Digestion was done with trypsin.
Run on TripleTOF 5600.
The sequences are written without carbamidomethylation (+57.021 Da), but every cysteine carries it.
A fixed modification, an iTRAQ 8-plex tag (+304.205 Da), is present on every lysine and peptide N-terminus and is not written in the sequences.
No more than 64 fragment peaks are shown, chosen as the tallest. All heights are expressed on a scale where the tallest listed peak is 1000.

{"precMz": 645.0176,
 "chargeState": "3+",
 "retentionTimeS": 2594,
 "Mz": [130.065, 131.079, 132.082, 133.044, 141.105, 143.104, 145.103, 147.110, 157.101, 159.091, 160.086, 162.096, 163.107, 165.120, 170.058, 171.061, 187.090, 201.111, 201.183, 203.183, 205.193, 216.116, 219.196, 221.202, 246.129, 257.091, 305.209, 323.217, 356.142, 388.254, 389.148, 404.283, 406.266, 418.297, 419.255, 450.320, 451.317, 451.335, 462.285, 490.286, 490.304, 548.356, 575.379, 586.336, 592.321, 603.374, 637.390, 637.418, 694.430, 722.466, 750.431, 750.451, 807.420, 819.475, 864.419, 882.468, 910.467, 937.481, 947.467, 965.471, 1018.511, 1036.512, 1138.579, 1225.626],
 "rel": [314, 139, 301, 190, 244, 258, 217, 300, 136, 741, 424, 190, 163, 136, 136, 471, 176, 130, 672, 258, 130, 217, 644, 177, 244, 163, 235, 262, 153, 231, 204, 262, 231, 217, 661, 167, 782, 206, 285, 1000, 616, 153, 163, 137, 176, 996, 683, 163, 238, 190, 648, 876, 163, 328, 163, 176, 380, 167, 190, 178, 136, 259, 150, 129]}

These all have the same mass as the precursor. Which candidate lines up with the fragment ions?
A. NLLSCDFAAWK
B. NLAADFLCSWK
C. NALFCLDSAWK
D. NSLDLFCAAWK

C, that is, NALFCLDSAWK.

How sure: confident
Identified fragments: [(159.091, "imm. W"), (305.209, "intact tag"), (389.148, "internal CLD"), (419.255, "b1"), (451.317, "y1"), (490.286, "b2"), (575.379, "a3"), (603.374, "b3"), (637.390, "y2"), (750.451, "b4"), (910.467, "b5"), (1138.579, "b7"), (1225.626, "b8")]